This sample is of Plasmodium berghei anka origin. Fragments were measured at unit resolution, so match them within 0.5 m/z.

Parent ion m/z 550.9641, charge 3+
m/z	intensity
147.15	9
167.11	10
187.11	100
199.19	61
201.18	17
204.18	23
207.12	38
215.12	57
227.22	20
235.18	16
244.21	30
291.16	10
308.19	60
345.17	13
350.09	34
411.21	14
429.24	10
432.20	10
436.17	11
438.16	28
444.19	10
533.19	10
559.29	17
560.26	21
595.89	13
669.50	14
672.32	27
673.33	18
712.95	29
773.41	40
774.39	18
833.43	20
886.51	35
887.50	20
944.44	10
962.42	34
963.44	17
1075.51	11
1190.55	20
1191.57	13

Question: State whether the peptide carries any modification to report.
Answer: Reportable modification: yes; carbamidomethylation on C8.

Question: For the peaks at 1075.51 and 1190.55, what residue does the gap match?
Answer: Gap of 115.04 observed, consistent with residue mass 115.03 for aspartate (D).

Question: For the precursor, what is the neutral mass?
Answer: 1649.870 Da; that is (m/z − 1.00728) times 3.

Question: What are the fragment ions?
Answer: 187.11: y2-NH3 | 199.19: a2 | 962.42: y8 | 712.95: y12^2 | 204.18: y2 | 560.26: y5 | 227.22: b2 | 833.43: y7 | 1190.55: y10 | 673.33: y6 | 963.44: y8 M+1 | 669.50: y11^2 | 595.89: y10^2 | 1191.57: y10 M+1 | 345.17: b6^2 | 1075.51: y9 | 432.20: y4 | 944.44: y8-H2O | 147.15: y1

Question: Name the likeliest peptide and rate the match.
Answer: ILSFDIEC(cam)IKLDGK [99%]

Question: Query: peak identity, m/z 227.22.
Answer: m/z 227.22 = b2; the first 2 residues (IL), charge 1+.

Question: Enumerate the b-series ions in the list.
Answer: b2 and b6.